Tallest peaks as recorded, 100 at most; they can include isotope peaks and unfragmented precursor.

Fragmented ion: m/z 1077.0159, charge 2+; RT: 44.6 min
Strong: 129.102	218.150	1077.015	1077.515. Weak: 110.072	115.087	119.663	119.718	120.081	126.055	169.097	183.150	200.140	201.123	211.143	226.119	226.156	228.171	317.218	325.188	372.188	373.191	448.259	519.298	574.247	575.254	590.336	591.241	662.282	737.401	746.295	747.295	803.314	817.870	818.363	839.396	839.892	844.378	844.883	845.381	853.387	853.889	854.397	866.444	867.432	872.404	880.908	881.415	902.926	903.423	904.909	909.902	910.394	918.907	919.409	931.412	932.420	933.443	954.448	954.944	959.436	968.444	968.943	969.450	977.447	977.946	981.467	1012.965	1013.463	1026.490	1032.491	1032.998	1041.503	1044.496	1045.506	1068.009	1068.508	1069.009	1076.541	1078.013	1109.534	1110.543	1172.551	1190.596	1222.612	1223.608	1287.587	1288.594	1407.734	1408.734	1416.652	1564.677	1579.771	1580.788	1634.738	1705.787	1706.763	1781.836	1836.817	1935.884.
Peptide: KAGDSDGDGKIGADEFAAMVKA - almost certain
Molecular formula: C90H145N25O34S
Calculated mass: 2152.0106 Da
Precursor mass error: +3.1 ppm
Backbone bonds with an ion: 17 of 21
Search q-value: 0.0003
From protein: Parvalbumin (D2KQG1)
Observed mass: 2152.017 Da
Fragment annotation:
  218.150 y(2)
  317.218 y(3)
  448.259 y(4)
  519.298 y(5)
  590.336 y(6)
  737.401 y(7)
  866.444 y(8)
  981.467 y(9)
  1109.534 y(11)
  1222.612 y(12)
  1407.734 y(14)
  1579.771 y(16)
  1781.836 y(18)
  977.447 y(20)++
  1012.965 y(21)++
  200.140 b(2)
  372.188 b(4)
  574.247 b(6)
  746.295 b(8)
  803.314 b(9)
  931.412 b(10)
  1044.496 b(11)
  1172.551 b(13)
  1287.587 b(14)
  1634.738 b(17)
  817.870 b(17)++
  1705.787 b(18)
  853.387 b(18)++
  1836.817 b(19)
  918.907 b(19)++
  1935.884 b(20)
  968.444 b(20)++
  1032.491 b(21)++
  201.123 y(2)-NH3
  839.396 y(17)-NH3++
  1026.490 b(11)-H2O
  844.378 b(18)-H2O++
  909.902 b(19)-H2O++
  959.436 b(20)-H2O++
  903.423 a(10)
  1068.009 precursor-H2O++
  1077.015 precursor++
  228.171 internal-VK
  373.191 internal-AAMV
  120.081 imm(F)
  575.254 b(6) iso1
  747.295 b(8) iso1
  839.892 y(17)-NH3++ iso1
  844.883 b(18)-H2O++ iso1
  845.381 b(18)-H2O++ iso2
  853.889 b(18)++ iso1
  854.397 b(18)++ iso2
  919.409 b(19)++ iso1
  932.420 b(10) iso1
  968.943 b(20)++ iso1
  969.450 b(20)++ iso2
  977.946 y(20)++ iso1
  1013.463 y(21)++ iso1
  1032.998 b(21)++ iso1
  1045.506 b(11) iso1
  1068.508 precursor-H2O++ iso1
  1069.009 precursor-H2O++ iso2
  1077.515 precursor++ iso1
  1078.013 precursor++ iso2
  1110.543 y(11) iso1
  1223.608 y(12) iso1
  1288.594 b(14) iso1
  1408.734 y(14) iso1

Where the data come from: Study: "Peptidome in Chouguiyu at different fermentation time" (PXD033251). Sample source (organism): Siniperca chuatsi. The study profiles the peptidome of Chouguiyu, a traditional fermented mandarin fish, after 0, 4 and 8 days of fermentation, with three samples per time point. It aims to identify ACE inhibitory peptides, their precursor proteins, and the microbes whose proteases may form them. The samples were not digested with a protease. MS/MS on Q Exactive HF, fragmentation by HCD.